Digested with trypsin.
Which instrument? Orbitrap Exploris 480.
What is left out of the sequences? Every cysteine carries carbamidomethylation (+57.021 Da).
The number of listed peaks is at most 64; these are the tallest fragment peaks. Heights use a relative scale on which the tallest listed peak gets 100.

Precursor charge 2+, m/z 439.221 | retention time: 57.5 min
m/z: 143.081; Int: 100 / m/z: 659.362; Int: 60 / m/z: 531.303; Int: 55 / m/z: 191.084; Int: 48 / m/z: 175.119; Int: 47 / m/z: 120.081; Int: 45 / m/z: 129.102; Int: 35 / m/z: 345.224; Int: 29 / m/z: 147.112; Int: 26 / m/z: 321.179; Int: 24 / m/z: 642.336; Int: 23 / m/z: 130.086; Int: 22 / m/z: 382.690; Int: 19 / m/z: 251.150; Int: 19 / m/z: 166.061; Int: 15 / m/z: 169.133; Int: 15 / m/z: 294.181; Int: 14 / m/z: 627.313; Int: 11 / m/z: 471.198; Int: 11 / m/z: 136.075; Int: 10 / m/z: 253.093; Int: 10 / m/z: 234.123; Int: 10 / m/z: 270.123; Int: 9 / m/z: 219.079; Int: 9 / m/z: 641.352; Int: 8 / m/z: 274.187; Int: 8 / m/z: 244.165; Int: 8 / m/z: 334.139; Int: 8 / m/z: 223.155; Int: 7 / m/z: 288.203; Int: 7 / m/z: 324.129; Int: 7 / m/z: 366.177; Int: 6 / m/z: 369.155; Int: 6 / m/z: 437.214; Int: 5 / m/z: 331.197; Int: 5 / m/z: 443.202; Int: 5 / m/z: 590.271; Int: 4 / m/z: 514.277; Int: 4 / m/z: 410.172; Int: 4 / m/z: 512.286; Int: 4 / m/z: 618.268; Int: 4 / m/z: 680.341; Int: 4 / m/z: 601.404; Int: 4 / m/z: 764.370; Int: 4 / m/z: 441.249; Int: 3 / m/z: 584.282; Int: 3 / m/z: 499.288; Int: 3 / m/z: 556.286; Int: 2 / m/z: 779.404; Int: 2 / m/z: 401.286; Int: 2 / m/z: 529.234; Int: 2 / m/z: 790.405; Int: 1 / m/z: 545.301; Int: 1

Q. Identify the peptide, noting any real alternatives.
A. SMQWAVR 0.99

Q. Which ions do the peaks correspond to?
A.
175.12	y1
191.08	a2
219.08	b2
274.19	y2
345.22	y3
514.28	y4-NH3
531.30	y4
642.34	y5-NH3
659.36	y5
790.41	y6
Apparently also in the isolation window: LHDAFFK (2+, m/z 439.23): y1 147.11, b2 251.15, y2 294.18, b3 366.18, b4 437.21, y3 441.25, y4 512.29, b5 584.28, y5 627.31, y6 764.37